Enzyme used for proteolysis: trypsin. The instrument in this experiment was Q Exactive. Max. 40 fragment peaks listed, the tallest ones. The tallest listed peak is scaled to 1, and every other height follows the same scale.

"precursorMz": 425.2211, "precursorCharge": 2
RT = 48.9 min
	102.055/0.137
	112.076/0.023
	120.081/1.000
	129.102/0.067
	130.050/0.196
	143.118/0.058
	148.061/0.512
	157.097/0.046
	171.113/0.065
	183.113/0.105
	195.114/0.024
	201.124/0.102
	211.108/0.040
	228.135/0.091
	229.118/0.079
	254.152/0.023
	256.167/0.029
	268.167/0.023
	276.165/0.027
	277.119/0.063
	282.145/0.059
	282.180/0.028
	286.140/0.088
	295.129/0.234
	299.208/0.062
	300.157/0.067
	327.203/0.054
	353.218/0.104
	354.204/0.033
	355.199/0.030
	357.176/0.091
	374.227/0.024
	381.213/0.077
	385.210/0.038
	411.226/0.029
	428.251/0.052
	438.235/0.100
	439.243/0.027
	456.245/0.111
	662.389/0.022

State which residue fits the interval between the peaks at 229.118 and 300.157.
Gap: 71.039 | Match: alanine (A) | Residue mass: 71.037

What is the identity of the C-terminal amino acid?
That is glutamate (E).

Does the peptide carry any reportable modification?
No modifications to list.

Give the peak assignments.
a1 = 102.055, immonium F = 120.081, internal VG-CO = 129.102, y1-H2O = 130.050, internal VA-CO = 143.118, y1 = 148.061, internal VG = 157.097, internal VA = 171.113, a2 = 201.124, b2-H2O = 211.108, internal AVG = 228.135, b2 = 229.118, internal VGV = 256.167, y2-H2O = 277.119, b3-H2O = 282.145, y2 = 295.129, b3 = 300.157, internal VAVG = 327.203, b4-H2O = 381.213, a5 = 428.251, b5-H2O = 438.235, b5 = 456.245

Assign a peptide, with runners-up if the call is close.
EVAVGVFE
ID confidence: almost certain

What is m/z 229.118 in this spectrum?
It is b2 at m/z 229.118: the first 2 residues (EV), charge 1+.